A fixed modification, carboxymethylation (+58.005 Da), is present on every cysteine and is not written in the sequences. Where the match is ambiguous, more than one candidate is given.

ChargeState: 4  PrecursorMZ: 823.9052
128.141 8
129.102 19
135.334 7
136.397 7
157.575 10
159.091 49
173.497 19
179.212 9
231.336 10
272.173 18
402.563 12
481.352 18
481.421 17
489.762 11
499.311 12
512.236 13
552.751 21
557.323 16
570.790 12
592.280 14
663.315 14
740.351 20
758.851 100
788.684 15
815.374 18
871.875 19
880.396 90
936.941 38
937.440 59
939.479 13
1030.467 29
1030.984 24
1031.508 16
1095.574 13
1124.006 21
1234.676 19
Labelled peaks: 758.851 [y13++], 880.396 [y15++], 937.440 [y16++ M+1], 159.091 [imm(W)], 936.941 [y16++], 552.751 [y9++], 1234.676 [b12], 871.875 [y15-NH3++], 272.173 [y2], 557.323 [y4], 512.236 [int. PEGLD]
Candidate: KVPVPEGLDLDAWINEPLSDSESEDERPR
Match probability: 90%
Lower-ranked matches: none in contention
Calculated monoisotopic mass: 3291.5895 Da; Error: +0.7 ppm; Share of listed intensity explained: 54%; Observed mass: 3291.592 Da; Residues the ladder does not order: K1-A12, N15-E16, P17-D20, S21-D25, E26-R27, P28-R29

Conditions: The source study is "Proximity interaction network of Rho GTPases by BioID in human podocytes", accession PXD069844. The biological material was derived from Homo sapiens. Sample conditions: material: immortalized podocytes, streptavidin pulldown. Proteins were proteolysed with trypsin. Acquired on Orbitrap Fusion.